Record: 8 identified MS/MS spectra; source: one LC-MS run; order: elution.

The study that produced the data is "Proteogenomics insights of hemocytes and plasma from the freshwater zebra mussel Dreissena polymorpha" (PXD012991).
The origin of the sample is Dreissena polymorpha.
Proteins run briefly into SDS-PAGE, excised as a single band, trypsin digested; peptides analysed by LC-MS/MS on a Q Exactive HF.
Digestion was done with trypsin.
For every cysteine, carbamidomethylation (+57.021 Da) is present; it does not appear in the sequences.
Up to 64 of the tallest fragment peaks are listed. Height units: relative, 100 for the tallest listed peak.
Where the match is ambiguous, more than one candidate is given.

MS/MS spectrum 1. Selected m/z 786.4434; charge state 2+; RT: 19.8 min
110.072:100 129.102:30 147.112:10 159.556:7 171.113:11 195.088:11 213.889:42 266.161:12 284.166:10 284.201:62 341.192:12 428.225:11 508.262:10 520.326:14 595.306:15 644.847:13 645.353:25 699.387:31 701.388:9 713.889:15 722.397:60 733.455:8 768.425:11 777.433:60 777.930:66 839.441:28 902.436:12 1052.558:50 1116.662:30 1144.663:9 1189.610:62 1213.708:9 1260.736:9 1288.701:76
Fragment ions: y1+ +K 147.112; y3+ +GH 341.192; y4+ +S 428.225; y9+ 839.441; y11+ +GR 1052.558; y12+ +H 1189.610; y12++ 595.306; y14++ +IV 701.388; b2+ +GL 171.113; b3+ +I 284.201; b5+ +VH 520.326; b7+ +GR 733.455; b12+ 1144.663; b14+ +SG 1288.701; b14++ 644.847; y1-H2O+ 129.102; y2-H2O+ 266.161; a12+ 1116.662; precursor-H2O++ 777.433; precursor-NH3++ 777.930; int HG 195.088; immonium H 110.072
Best candidate: GLIVHGRPSGGISGHK
Confidence: confident, 99%
Also possible: -
PTMs: none; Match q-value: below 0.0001; Species: Dreissena polymorpha; Order taken from the database: G1-L2, G6-R7, P8-I12

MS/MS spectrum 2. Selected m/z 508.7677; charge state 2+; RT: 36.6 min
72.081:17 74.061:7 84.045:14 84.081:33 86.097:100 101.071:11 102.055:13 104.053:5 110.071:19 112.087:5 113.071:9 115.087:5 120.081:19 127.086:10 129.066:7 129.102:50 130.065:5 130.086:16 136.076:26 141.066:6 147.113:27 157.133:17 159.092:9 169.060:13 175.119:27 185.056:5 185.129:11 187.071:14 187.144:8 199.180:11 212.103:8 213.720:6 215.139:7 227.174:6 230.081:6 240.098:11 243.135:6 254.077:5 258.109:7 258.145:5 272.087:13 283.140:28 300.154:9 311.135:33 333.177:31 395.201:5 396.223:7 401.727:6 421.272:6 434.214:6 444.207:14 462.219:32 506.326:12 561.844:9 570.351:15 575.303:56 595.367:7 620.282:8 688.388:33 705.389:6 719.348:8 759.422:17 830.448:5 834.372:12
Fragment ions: y1+ +K 147.113; y3+ +GE 333.177; y4+ +E 462.219; y5+ +L 575.303; y6+ +L 688.388; y7+ +A 759.422; b2+ +EG 187.071; b3+ +A 258.109; y1-H2O+ 129.102; y1-NH3+ 130.086; y2-H2O+ 258.145; y4-H2O+ 444.207; b2-H2O+ 169.060; b3-H2O+ 240.098; b4-H2O+ 311.135; a1+ 102.055; int GA-CO 101.071; int GA 129.066; int AL-CO 157.133; int AL 185.129; int LL-CO 199.180; int LE-CO 215.139; int LL 227.174; int LE 243.135; int LEG 300.154; immonium E-H2O 84.045; immonium K-NH3 84.081; immonium L/I 86.097
Best candidate: EGAALLEGEK
Confidence: confident, 99%
Also possible: -
PTMs: none; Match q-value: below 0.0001; Species: Dreissena polymorpha; Order taken from the database: E1-G2, G8-E9

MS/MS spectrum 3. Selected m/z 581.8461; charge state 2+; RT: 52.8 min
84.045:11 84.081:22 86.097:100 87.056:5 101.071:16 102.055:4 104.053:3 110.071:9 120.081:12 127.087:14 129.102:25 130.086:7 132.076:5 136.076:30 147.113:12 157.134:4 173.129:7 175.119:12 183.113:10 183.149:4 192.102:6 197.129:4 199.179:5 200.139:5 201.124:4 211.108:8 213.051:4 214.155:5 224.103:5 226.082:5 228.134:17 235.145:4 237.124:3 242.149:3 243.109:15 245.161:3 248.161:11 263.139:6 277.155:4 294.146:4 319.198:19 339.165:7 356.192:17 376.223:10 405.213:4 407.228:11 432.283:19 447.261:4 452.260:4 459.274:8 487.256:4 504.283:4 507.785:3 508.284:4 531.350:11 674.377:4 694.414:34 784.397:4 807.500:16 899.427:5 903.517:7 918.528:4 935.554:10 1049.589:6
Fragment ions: y1+ +K 147.113; y2+ +T 248.161; y3+ +A 319.198; y4+ +I 432.283; y5+ +V 531.350; y6+ +Y 694.414; y7+ +I 807.500; y8+ +Q 935.554; b2+ +IN 228.134; b3+ +Q 356.192; y1-H2O+ 129.102; y1-NH3+ 130.086; y8-NH3+ 918.528; y8-H2O++ 459.274; b2-NH3+ 211.108; b3-NH3+ 339.165; a2+ 200.139; int QI-CO 214.155; int YV-CO 235.145; int QI 242.149; int NQ 243.109; int YV 263.139; int IY 277.155; int IYV 376.223; int QIY 405.213; int YVIA 447.261; int QIYV 504.283; immonium Q-NH3 84.045; immonium K-NH3 84.081; immonium L/I 86.097; immonium N 87.056; immonium Q 101.071; immonium Y 136.076
Best candidate: INQIYVIATK
Confidence: confident, 99%
Also possible: -
PTMs: none; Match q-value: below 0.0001; Species: Dreissena polymorpha; Order taken from the database: I1-N2

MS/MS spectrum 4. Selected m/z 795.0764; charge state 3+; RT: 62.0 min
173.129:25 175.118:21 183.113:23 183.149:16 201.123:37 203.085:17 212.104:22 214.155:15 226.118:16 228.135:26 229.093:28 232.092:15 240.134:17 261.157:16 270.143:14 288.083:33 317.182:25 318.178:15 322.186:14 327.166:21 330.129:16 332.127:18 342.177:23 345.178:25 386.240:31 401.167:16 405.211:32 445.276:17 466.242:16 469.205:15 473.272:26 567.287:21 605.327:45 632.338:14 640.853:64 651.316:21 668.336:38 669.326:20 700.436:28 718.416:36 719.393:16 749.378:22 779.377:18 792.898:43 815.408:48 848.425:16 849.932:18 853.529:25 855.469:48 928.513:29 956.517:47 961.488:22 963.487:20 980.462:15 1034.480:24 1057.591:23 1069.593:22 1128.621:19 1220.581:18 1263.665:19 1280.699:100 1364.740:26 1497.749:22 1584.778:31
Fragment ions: y2+ +NK 261.157; y3+ +G 318.178; y4+ +S 405.211; y6+ +SL 605.327; y7+ +L 718.416; y8+ +H 855.469; y9+ +T 956.517; y10+ +L 1069.593; y12+ +PN 1280.699; y12++ 640.853; y14+ +GC 1497.749; y14++ 749.378; y15+ +S 1584.778; y15++ 792.898; y18++ +NNL 963.487; b2+ +IS 201.123; b4+ +SG 345.178; y12-NH3+ 1263.665; y12-NH3++ 632.338; b2-H2O+ 183.113; b3-H2O+ 270.143; b4-H2O+ 327.166; b7-H2O+ 668.336; b7-NH3+ 669.326; a2+ 173.129; a4+ 317.182; int PN 212.104; int LN 228.135; int NN 229.093; int SSG 232.092; int LNN 342.177; int NLTH 466.242
Best candidate: ISSGLNNLSGCPNLTHLSLSGNK
Confidence: confident, 99%
Also possible: -
PTMs: only the fixed ones; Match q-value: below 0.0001; Order taken from the database: I1-S2, S3-G4, N6-L8, G10-C11, P12-N13, S18-L19, N22-K23

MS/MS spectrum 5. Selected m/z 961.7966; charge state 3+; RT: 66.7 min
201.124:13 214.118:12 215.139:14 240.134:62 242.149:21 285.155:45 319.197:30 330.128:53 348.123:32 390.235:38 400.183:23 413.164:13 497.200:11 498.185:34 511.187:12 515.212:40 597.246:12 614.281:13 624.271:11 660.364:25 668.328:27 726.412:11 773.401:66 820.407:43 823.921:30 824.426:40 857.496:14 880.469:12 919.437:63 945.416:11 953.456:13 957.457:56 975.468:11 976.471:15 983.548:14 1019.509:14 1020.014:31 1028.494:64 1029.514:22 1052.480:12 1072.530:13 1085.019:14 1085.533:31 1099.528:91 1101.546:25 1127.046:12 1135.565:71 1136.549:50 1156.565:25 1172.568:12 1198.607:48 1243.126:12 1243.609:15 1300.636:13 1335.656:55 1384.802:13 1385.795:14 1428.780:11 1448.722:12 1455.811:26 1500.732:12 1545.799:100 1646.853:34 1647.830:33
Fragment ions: y3+ +TAK 319.197; y4+ +A 390.235; y7+ +GNV 660.364; y8+ +C 820.407; y9+ +H 957.457; y10+ +A 1028.494; y11+ +A 1099.528; y12+ +V 1198.607; y13+ +H 1335.656; y13++ 668.328; y14+ +L 1448.722; y15+ +P 1545.799; y15++ 773.401; y16+ +T 1646.853; y16++ 823.921; y17++ +L 880.469; y19++ +DY 1019.509; y20++ +M 1085.019; y21++ +T 1135.565; b3+ +ANV 285.155; b4+ +D 400.183; b5+ +D 515.212; b6+ +V 614.281; y2-NH3+ 201.124; y21-NH3++ 1127.046; b5-H2O+ 497.200; b5-NH3+ 498.185; b6-NH3+ 597.246; b17-H2O++ 919.437; int NV 214.118; int LT 215.139; int VAA 242.149; int VDD 330.128; int TMD 348.123; int TMDY 511.187; y16++ isotope 824.426; y19++ isotope 1020.014
Best candidate: ANVDDVTMDYLTPLHVAAHCGNVATAK
Confidence: confident, 99%
Also possible: -
PTMs: only the fixed ones; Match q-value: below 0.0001; Species: Dreissena polymorpha; Order taken from the database: A1-V3, D9-Y10, G21-V23, T25-K27

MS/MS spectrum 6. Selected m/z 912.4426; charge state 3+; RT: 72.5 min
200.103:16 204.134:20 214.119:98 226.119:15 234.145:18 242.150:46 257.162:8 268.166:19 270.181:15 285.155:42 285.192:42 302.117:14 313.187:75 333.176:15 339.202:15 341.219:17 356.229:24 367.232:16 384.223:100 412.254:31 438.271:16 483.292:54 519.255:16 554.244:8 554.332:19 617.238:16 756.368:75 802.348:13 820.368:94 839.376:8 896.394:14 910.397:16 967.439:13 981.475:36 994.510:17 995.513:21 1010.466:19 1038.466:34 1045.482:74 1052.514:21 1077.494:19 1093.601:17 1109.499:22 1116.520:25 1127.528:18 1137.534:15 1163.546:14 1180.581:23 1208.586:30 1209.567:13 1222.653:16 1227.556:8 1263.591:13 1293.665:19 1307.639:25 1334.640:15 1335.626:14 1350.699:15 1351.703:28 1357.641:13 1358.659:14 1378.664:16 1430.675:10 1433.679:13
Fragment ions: y2+ +GK 204.134; y3+ +E 333.176; y4+ +W 519.255; y7+ +PGM(ox) 820.368; y9+ +PQ 1045.482; y10+ +A 1116.520; y12+ +LQ 1357.641; y19++ 1077.494; b3+ +AAA 214.119; b4+ +V 313.187; b5+ +A 384.223; b6+ +V 483.292; b14+ 1378.664; y7-CH4SO+ 756.368; y7-H2O+ 802.348; y9-CH4SO+ 981.475; y10-CH4SO+ 1052.514; y11-CH4SO+ 1180.581; y11-NH3+ 1227.556; y12-CH4SO+ 1293.665; a4+ 285.192; a5+ 356.229; int AAV 242.150; int VAV 270.181; int PGM(ox) 302.117; int AVAV 341.219; int PGM(ox)WE 617.238
Best candidate: AAAVAVVAGDEWTHLQAPQPGM(ox)WEGK
Confidence: probable, 90%
Also possible: -
PTMs: oxidation on M22; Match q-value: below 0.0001; Species: Dreissena polymorpha; Order taken from the database: A8-H14, L15-Q16, P18-Q19, P20-M22, G25-K26

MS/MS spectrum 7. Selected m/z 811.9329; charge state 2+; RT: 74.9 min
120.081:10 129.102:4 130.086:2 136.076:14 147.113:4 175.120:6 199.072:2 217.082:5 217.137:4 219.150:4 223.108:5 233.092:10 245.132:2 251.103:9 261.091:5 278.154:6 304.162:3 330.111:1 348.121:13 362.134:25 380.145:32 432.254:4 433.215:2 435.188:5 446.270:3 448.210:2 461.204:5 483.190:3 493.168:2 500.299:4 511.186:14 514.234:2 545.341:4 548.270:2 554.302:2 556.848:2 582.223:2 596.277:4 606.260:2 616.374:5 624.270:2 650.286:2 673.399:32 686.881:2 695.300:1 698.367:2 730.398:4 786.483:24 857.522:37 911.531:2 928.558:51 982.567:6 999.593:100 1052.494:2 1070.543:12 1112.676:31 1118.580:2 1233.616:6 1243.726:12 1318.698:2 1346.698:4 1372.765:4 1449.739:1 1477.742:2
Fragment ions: y1+ +R 175.120; y2+ +E 304.162; y3+ +K 432.254; y4+ +L 545.341; y5+ +A 616.374; y6+ +G 673.399; y7+ +L 786.483; y8+ +A 857.522; y9+ +A 928.558; y10+ +A 999.593; y10++ 500.299; y11+ +I 1112.676; y11++ 556.848; y12+ +M 1243.726; y13+ +E 1372.765; y13++ 686.881; y14++ +S 730.398; b2+ +YS 251.103; b3+ +E 380.145; b4+ +M 511.186; b5+ +I 624.270; b6+ +A 695.300; y9-NH3+ 911.531; y10-NH3+ 982.567; b2-H2O+ 233.092; b3-H2O+ 362.134; b5-H2O+ 606.260; a2+ 223.108; a4+ 483.190; a5+ 596.277; int SE-H2O 199.072; int SE 217.082; int MI-CO 217.137; int MI 245.132; int EM 261.091; int SEM-H2O 330.111; int SEM 348.121; int SEMI 461.204; immonium Y 136.076
Best candidate: YSEMIAAALGALKER
Confidence: confident, 99%
Also possible: -
PTMs: none; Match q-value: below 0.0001; Order taken from the database: none

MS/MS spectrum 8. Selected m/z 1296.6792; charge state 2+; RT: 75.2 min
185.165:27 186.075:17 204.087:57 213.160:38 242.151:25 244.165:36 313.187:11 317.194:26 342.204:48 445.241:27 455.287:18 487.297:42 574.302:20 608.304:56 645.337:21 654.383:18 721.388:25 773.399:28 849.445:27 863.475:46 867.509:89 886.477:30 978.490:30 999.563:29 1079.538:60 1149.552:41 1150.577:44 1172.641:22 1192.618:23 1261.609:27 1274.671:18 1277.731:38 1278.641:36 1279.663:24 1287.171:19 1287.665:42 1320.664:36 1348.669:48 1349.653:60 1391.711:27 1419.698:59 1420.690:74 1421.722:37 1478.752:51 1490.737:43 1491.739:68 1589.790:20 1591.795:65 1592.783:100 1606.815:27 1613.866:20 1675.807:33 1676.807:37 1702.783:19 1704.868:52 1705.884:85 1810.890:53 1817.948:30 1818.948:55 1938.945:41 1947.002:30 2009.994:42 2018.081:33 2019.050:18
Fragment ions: y2+ +PK 244.165; y4+ +SN 445.241; y5+ +Y 608.304; y6+ +I 721.388; y7+ +Q 849.445; y8+ +E 978.490; y9+ +T 1079.538; y10+ +I 1192.618; y12+ +AQ 1391.711; y13+ +S 1478.752; y14+ +Q 1606.815; y16+ +GF 1810.890; y18+ +GA 1938.945; y19+ +A 2009.994; b2+ +VL 213.160; b3+ +E 342.204; b4+ +L 455.287; b6+ +QA 654.383; y14-NH3+ 1589.790; a2+ 185.165; precursor-H2O++ 1287.665; int LQA 313.187
Best candidate: VLELQAGAGFQSAQITEQIYSNPK
Confidence: probable, 90%
Also possible: -
PTMs: none; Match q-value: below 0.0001; Species: Dreissena polymorpha; Order taken from the database: V1-L2, G7-A8, G9-F10, A13-Q14, S21-N22, P23-K24